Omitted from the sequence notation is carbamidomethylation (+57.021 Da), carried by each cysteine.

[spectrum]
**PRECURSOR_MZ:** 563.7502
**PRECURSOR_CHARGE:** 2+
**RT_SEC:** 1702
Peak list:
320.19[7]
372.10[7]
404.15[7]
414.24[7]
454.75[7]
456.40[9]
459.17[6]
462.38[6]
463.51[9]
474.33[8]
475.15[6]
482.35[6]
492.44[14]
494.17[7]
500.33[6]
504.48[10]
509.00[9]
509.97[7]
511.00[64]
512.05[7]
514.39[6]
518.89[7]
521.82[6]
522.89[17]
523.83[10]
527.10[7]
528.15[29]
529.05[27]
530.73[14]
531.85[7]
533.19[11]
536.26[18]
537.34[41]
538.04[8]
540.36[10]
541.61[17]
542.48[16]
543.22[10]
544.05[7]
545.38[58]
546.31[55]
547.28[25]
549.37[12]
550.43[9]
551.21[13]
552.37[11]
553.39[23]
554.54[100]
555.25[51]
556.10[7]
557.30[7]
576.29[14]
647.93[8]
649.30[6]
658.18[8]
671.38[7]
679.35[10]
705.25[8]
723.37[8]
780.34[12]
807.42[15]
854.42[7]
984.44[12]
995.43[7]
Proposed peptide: MGGTGFTAGDGR
How sure: 0.99
Chemical formula: C45H71N15O17S
Monoisotopic mass: 1125.4873 Da
Error: -1.3 ppm
Intensity explained: 17%
Backbone bonds with an ion: 2 of 11
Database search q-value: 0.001
Precursor neutral mass: 1125.486 Da
Ion assignments:
ion	m/z
p-18^2+	554.54
y6	576.29
b6	551.21
y8 or b9	780.34
b6-18	533.19
y7 or b8	723.37
y11	995.43

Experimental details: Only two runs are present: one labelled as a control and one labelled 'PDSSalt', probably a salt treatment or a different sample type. The digest was prepared with trypsin. Dissociation method: CID. Fragment tolerance: 0.5 m/z.